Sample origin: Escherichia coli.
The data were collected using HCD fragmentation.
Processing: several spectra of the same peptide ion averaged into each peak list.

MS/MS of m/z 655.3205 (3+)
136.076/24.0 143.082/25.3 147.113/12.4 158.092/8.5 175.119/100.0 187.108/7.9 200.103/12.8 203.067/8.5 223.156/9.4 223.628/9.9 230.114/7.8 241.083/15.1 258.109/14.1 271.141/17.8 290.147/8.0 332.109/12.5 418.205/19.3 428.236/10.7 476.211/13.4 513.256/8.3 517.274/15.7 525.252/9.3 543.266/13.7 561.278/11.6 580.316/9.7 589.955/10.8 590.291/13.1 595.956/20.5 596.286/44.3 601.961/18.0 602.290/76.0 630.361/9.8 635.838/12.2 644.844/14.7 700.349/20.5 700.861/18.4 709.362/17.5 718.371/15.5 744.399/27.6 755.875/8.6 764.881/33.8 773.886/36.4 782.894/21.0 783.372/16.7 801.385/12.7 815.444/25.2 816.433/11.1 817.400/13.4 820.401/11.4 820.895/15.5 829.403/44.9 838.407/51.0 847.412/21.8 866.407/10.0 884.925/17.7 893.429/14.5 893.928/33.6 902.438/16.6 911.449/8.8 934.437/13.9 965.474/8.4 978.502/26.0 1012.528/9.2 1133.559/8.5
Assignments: 143.082: b2 | 158.092: y1-NH3 | 175.119: y1 | 223.628: y3++ | 271.141: b3 | 290.147: y2 | 428.236: y3-H2O | 543.266: y4-H2O | 561.278: y4 | 580.316: y9++ | 644.844: y10-H2O++ | 700.349: y5-NH3 | 709.362: y11-H2O++ | 718.371: y11++ | 773.886: y12-H2O++ | 782.894: y12++ | 829.403: b14-NH3++ | 838.407: y13-H2O++ | 847.412: y13++ | 902.438: y14-H2O++ | 911.449: y14++
Matches:
#1 AAQEEEFSLELRN(+0.98)RDR [0.99]
Formula: C81H130N26O31
Intensity explained: 40%
Protein match: RNA polymerase-binding transcription factor DksA (dksA, P0ABS1)
Location: 76-91
Taxon: Escherichia coli